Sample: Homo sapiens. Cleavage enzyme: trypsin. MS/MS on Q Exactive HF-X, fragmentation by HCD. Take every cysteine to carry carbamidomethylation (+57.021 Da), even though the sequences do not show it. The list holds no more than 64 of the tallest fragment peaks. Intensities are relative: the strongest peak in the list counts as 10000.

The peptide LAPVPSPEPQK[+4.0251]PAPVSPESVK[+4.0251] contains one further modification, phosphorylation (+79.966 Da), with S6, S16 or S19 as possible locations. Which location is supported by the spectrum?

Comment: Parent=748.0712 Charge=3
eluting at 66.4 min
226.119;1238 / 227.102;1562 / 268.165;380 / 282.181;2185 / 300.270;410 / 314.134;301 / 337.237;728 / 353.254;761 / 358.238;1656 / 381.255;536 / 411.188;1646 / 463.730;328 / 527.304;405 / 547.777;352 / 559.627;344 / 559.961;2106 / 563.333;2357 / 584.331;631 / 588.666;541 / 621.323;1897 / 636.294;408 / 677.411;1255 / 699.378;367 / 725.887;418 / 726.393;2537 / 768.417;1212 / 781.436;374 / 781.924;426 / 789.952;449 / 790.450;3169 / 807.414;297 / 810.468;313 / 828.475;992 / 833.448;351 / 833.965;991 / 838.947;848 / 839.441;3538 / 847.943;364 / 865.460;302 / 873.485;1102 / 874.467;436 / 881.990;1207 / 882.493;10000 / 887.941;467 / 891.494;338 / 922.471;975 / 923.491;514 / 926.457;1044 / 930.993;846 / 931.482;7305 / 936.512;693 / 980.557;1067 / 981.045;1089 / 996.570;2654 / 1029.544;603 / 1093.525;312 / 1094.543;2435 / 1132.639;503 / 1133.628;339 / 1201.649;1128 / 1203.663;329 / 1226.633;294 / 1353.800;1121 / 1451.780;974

A fit to y3 at 337.237 and y5 at 563.333 is obtained with S16 and not with S19. A modification at S16 accounts for y13 2+ at 726.393, y15 2+ at 839.441 and y10 at 1094.543, whereas one at S6 does not. The site turns out to be S16: LAPVPSPEPQK[+4.0251]PAPVS[+79.9663]PESVK[+4.0251].

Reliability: very strong, 99%
Assigned peaks: PQ internal at 226.12; PE internal at 227.10; APV internal at 268.17; b3 at 282.18; SPE internal at 314.13; y3 at 337.24; a4 at 353.25; PQK[+4.0251] internal at 358.24; b4 at 381.26; PSPE internal at 411.19; y8 2+ at 463.73; y10 2+ at 547.78; y5 at 563.33; PEPQK[+4.0251] internal at 584.33; y13-H3PO4 2+ at 677.41; y13 2+ at 726.39; y15-H3PO4 2+ at 790.45; y8-H3PO4 at 828.48; y16-H3PO4 2+ at 833.97; y15 2+ at 839.44; y17-H3PO4 2+ at 882.49; y17-H2O 2+ at 922.47; y8 at 926.46; y17 2+ at 931.48; y19-H3PO4 2+ at 980.56; y10-H3PO4 at 996.57; y19 2+ at 1029.54; y10 at 1094.54; y13-H3PO4 at 1353.80; y13 at 1451.78